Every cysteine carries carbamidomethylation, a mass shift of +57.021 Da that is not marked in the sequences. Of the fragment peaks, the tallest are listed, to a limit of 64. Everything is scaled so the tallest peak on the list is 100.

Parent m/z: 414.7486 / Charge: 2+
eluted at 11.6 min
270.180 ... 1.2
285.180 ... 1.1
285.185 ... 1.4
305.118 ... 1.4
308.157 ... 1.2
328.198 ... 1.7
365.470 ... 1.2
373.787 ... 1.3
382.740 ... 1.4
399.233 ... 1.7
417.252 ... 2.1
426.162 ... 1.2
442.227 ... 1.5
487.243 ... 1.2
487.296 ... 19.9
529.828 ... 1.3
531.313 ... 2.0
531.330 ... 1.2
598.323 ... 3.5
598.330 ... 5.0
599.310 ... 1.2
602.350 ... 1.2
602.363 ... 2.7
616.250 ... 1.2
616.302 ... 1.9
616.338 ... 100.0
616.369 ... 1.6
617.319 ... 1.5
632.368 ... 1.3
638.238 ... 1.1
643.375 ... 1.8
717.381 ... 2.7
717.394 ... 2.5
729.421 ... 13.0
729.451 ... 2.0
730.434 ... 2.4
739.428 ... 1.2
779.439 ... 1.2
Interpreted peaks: {"328.198": "y3-NH3", "399.233": "y4-NH3", "487.296": "y5", "598.330": "y6-H2O", "599.310": "y6-NH3", "616.338": "y6", "729.421": "y7"}
Sequences that fit:
* VIEAAGLR [0.80]
Observed mass: 827.483 Da

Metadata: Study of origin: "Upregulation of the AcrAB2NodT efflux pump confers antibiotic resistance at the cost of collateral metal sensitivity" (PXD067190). The sample originates from Caulobacter vibrioides. Recorded for this sample: material: whole cells (total protein fraction). Proteins were cut into peptides with trypsin. Acquisition instrument: timsTOF Pro.